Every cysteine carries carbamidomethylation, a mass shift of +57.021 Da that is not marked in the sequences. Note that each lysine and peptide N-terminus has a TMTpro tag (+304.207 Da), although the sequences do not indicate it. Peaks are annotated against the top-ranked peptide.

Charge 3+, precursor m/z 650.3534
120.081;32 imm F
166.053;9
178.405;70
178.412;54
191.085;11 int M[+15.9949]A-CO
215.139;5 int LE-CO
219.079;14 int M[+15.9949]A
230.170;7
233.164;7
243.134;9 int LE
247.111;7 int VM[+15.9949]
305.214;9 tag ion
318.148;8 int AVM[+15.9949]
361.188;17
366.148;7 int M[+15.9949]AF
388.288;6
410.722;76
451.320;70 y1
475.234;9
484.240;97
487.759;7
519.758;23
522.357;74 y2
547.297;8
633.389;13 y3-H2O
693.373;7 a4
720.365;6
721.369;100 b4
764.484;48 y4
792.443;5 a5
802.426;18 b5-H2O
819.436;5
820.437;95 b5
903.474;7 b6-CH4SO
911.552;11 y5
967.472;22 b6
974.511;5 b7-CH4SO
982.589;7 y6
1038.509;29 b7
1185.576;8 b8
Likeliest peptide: DTEAVM[+15.9949]AFLEAK
Assignment confidence: confident
Not ruled out: none found
Elemental formula: C74[13C]14H143N15[15N]4O27S; Monoisotopic mass: 1948.0473 Da; Precursor mass error: -4.6 ppm; Explained intensity: 61%; From protein: Centrosomal protein of 170 kDa (CEP170, Q5SW79); Protein's organism: Homo sapiens; Observed mass: 1948.038 Da; Order taken from the database: D1-A4, L9-E10

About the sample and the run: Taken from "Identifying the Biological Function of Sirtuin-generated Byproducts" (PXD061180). The analysed material came from Homo sapiens. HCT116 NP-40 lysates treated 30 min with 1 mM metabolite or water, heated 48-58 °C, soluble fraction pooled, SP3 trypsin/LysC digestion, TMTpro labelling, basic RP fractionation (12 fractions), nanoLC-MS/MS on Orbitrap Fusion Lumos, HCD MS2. Conditions of this sample: strain: HCT116; material: cell lysate; extract: soluble fraction after 48-58 °C heat gradient; multiplexed treatments: water control, O-acetyl-ADP-ribose, ADP-ribose, nicotinamide, NAD, AMP (1 mM each). Digestion of the proteins employed trypsin. Mass spectrometer: Orbitrap Fusion Lumos. Fragmentation method: HCD.